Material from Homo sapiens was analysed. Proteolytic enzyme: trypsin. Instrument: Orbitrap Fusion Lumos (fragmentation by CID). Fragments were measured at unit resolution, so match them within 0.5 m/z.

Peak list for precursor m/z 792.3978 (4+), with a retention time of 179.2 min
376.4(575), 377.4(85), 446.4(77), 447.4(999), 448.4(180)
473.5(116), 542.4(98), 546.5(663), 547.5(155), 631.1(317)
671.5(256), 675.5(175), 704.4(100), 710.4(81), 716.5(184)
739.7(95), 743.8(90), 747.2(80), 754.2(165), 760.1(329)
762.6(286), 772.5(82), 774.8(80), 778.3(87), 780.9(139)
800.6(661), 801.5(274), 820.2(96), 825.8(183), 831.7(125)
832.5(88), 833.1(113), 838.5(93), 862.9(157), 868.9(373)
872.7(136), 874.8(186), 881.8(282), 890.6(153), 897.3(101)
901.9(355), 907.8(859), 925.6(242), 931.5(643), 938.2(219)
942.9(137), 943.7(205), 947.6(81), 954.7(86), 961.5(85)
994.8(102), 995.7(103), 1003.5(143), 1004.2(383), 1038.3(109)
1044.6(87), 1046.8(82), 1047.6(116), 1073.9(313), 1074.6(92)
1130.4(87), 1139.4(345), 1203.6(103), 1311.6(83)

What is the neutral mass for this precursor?
The expression (m/z − 1.00728) × 4 evaluates to 3165.562 Da.

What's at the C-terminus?
Residue: lysine (K).

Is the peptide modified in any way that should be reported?
Yes. Modification(s): a TMT 6/10/11-plex tag on the N-terminus, oxidation on M7 and a TMT 6/10/11-plex tag on K25.

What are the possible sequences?
[+229.1629]-QLAEEPM[+15.9949]DTDQGNSMLSAIQSEVAK[+229.1629] [95%]

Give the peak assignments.
376.4: y1+; 377.4: y1+ isotope; 447.4: y2+; 448.4: y2+ isotope; 542.4: b3+; 546.5: y3+; 547.5: y3+ isotope; 631.1: b9++; 671.5: b4+; 675.5: y4+; 747.2: y12++; 762.6: y5+; 780.9: b12++; 800.6: b5+; 801.5: b5+ isotope; 832.5: y14++; 872.7: y6-H2O+ or b14-H2O++; 881.8: b14++; 890.6: y6+; 938.2: b15-H2O++; 994.8: b16-H2O++; 1003.5: b16++; 1038.3: b17-H2O++; 1044.6: b7+; 1073.9: b18-H2O++; 1139.4: b19++

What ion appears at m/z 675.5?
mz=675.5; ion=y4+; description=the last 4 residues (EVAK), charge 1+

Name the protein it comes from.
Isoform 2 of Ubiquitin carboxyl-terminal hydrolase isozyme L5 (UCHL5, Q9Y5K5-2), residues 241 to 265.

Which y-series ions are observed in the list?
y1, y2, y3, y4, y5, y6, y12 and y14.